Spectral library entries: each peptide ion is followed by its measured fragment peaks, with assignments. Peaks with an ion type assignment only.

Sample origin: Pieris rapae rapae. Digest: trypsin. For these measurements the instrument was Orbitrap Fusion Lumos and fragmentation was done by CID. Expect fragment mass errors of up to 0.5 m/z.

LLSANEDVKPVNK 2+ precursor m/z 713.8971
439.16 8 y4-18
457.17 75 y4
458.29 17 y4 13C
585.37 18 y5
600.84 90 y11(2+)
705.18 100 p-18(2+)
743.26 16 b7
799.49 16 y7
825.42 10 b8-17
928.30 9 y8
1166.67 9 b11
1200.48 10 y11
Estimated probability: 0.99

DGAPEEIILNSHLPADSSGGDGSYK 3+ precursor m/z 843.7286
570.80 9 y12(2+)
695.40 3 b13(2+)
712.42 3 b7
713.23 1 b7 13C
756.80 20 y22-18(3+)
762.73 100 y22(3+)
786.40 10 y23(3+)
796.40 15 y16(2+)
825.39 5 b8
857.38 3 y9
909.31 7 y18(2+)
938.34 3 b9
965.98 6 y19(2+)
1030.59 4 y20(2+)
1140.38 6 y12
1141.37 3 y12 13C
1143.60 52 y22(2+)
Estimated probability: 0.99